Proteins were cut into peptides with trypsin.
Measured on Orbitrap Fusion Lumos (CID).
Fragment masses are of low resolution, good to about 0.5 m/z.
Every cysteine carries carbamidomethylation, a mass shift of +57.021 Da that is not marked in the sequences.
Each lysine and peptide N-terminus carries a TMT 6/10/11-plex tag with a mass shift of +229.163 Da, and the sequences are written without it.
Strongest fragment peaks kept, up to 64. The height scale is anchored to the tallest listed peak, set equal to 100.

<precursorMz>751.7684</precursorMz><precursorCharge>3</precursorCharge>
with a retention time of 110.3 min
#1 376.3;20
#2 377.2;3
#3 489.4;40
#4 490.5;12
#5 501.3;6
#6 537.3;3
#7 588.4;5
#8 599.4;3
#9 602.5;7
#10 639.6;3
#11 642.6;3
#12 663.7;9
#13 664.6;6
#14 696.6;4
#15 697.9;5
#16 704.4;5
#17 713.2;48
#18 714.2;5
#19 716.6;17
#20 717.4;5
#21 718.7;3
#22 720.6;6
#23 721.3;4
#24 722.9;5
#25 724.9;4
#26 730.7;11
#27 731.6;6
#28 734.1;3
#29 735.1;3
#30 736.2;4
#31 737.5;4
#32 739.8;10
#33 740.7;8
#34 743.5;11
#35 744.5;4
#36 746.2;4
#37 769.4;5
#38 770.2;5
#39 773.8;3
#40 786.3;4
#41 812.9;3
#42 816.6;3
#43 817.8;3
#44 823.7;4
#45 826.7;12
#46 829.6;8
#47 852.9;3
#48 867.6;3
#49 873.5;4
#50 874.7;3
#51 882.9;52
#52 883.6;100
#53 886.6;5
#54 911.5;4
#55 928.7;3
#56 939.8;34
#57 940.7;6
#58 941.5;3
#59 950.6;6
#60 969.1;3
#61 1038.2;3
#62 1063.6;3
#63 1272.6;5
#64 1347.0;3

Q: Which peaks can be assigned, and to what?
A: 376.3 = y1 +K | 489.4 = y2 +L | 602.5 = y3 +I | 716.6 = y4 +N | 829.6 = y5 +L | 928.7 = y6 +V | 969.1 = y15^2 | 501.3 = b3 +SPS | 588.4 = b4 +S | 599.4 = b9^2 | 663.7 = b10^2 +Q | 713.2 = b11^2 +V | 826.7 = b13^2 +LN | 882.9 = b14^2 +I | 939.8 = b15^2 +L | 377.2 = y1 iso1 | 490.5 = y2 iso1 | 717.4 = y4 iso1

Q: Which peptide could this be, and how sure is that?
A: SPSSPQQQQQVLNILK, 0.99

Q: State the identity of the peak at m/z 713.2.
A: m/z 713.2 is labelled b11^2, which refers to the first 11 residues (SPSSPQQQQQV), charge 2+.

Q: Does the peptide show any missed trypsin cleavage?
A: The peptide contains none.

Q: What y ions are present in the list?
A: y1, y2, y3, y4, y5, y6 and y15.